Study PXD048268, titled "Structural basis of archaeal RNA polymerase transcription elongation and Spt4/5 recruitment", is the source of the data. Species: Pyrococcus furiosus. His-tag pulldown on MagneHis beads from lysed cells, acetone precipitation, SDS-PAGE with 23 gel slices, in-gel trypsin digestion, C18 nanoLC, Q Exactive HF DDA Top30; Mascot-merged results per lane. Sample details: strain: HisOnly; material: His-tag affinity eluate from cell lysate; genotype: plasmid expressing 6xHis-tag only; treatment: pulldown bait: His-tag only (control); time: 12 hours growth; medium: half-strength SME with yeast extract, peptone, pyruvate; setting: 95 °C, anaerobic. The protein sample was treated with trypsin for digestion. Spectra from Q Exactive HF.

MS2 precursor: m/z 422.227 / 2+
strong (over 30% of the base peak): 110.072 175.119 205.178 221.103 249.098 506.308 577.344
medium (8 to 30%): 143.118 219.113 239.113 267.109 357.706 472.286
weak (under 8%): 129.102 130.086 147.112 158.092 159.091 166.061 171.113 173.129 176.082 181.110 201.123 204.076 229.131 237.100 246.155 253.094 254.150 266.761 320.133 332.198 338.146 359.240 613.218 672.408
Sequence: EHAFLAR, confident, 99%
Modifications: none | Molecular formula: C38H58N12O10 | Cleavages seen: 6 of 6 | Neutral mass: 842.439 Da | Residues whose order the peaks leave open: none
Annotated peaks:
ion	m/z
imm H	110.07
y1-NH3	158.09
y1	175.12
int AF	219.11
y2-NH3	229.13
a2	239.11
y2	246.16
b2-H2O	249.10
b2	267.11
b3-H2O	320.13
int AFL	332.20
b3	338.15
y6 2+	357.71
y3	359.24
y4	506.31
y5	577.34